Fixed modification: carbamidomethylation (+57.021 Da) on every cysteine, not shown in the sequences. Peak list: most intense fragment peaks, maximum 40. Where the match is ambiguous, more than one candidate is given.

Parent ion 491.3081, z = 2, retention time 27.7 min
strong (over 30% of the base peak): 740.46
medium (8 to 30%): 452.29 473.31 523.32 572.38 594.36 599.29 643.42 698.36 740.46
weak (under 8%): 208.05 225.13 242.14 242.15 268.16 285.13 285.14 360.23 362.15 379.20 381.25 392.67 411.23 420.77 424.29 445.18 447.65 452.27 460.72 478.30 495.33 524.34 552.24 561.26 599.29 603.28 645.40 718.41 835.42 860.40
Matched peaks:
| m/z | ion |
|---|---|
| 242.15 | b_2 |
| 268.16 | int PAV |
| 360.23 | y_4 |
| 381.25 | int PAVL |
| 452.29 | int PAVLA |
| 473.31 | y_5 |
| 572.38 | y_6 |
| 643.42 | y_7 |
| 740.46 | y_8 |
Proposed sequence: LQPAVLAAAK (prob. 99%)
Modified residues: none
Molecular formula: C45H80N12O12
Error: -0.2 ppm
Intensity explained: 52%
Bond coverage: 5 of 9
Species: Caulobacter vibrioides
Precursor neutral mass: 980.602 Da
Order not fixed by the main ion series: L1-Q2, A7-K10

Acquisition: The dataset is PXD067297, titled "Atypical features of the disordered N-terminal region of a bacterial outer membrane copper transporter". Derived from Caulobacter vibrioides NA1000. Experimental condition: strain: NA1000; medium: PYE. Digestion of the proteins employed trypsin. Measured on timsTOF Pro.